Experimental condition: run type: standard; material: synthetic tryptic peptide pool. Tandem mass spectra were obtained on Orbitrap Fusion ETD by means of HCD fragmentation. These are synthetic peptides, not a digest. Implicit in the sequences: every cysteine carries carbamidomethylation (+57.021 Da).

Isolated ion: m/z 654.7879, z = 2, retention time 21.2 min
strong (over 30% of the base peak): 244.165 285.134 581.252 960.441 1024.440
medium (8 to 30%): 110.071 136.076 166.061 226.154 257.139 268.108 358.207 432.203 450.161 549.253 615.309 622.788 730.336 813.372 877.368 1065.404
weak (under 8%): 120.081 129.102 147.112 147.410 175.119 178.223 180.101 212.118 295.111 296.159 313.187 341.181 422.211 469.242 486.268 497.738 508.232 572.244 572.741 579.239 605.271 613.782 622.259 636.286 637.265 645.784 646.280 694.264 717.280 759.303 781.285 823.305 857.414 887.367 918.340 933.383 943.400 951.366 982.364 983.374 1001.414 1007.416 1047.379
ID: FHFM[Oxidation]DEQNPK (confidence 99%)
Theoretical neutral mass: 1307.5605 Da; Error: +0.6 ppm; Explained intensity: 79%; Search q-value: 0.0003; Observed mass: 1307.561 Da
Explained peaks: y1 at 147.112; y2 at 244.165; y3 at 358.207; y4 at 486.268; y5 at 615.309; y6 at 730.336; y7 at 877.368; y8 at 1024.440; y9++ at 581.252; b2 at 285.134; b3 at 432.203; b4 at 579.239; b5 at 694.264; b6 at 823.305; b7 at 951.366; b8 at 1065.404; y1-H2O at 129.102; y2-H2O at 226.154; y3-NH3 at 341.181; y4-NH3 at 469.242; y7-CH4SO at 813.372; y8-CH4SO at 960.441; y8-NH3 at 1007.416; y9-CH4SO++ at 549.253; y9-H2O++ at 572.244; b6-CH4SO at 759.303; b7-CH4SO at 887.367; b8-CH4SO at 1001.414; a2 at 257.139; precursor-CH4SO++ at 622.788; precursor-H2O++ at 645.784; precursor-NH3++ at 646.280; internal FM[Oxidation] at 295.111; immonium H at 110.071; immonium F at 120.081; y9-H2O++ iso1 at 572.741